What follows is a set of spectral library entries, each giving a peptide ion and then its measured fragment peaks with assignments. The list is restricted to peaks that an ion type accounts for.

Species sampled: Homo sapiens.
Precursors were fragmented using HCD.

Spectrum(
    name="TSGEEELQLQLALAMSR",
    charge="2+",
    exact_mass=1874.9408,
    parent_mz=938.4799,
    msms=[(175.1200, 21, "y1"), (187.0719, 13, "internal-GE"), (242.1511, 11, "internal-LQ"), (259.0934, 14, "internal-EE"), (262.1522, 17, "y2"), (375.1512, 13, "b4"), (393.1923, 26, "y3"), (464.2310, 51, "y4"), (504.1940, 12, "b5"), (577.3145, 42, "y5"), (615.2296, 14, "b6-H2O"), (633.2412, 13, "b6"), (648.3518, 50, "y6"), (728.3095, 16, "b7-H2O"), (746.3260, 22, "b7"), (761.4367, 46, "y7"), (872.4598, 16, "y8-NH3"), (874.3804, 11, "b8"), (889.4952, 85, "y8"), (969.4540, 11, "b9-H2O"), (987.4648, 13, "b9"), (1002.5823, 93, "y9"), (1130.6406, 100, "y10"), (1243.7257, 52, "y11"), (1372.7723, 30, "y12"), (1501.7996, 16, "y13")]
)
Reliability: confident, 99%

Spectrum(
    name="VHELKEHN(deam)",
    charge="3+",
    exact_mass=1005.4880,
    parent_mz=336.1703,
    msms=[(110.0719, 100, "imm. H"), (134.0452, 13, "y1"), (209.1409, 6, "a2"), (237.1358, 32, "b2"), (239.1144, 19, "internal-HE-CO"), (249.0988, 31, "internal-HE-H2O"), (267.1094, 56, "internal-HE"), (271.1043, 37, "y2"), (303.1478, 27, "y7+++"), (321.1667, 11, "y5++"), (362.1831, 12, "internal-HEL-H2O"), (366.1783, 29, "b3"), (376.6834, 18, "y6-H2O++"), (380.1934, 6, "internal-HEL"), (382.1369, 20, "y3-H2O"), (395.2046, 7, "internal-KEH"), (400.1471, 18, "y3"), (445.2115, 11, "y7-H2O++"), (454.2181, 94, "y7++"), (508.2889, 15, "internal-HELK"), (528.2432, 18, "y4"), (641.3272, 21, "y5"), (752.3602, 9, "y6-H2O"), (770.3683, 19, "y6")]
)
Reliability: confident, 99%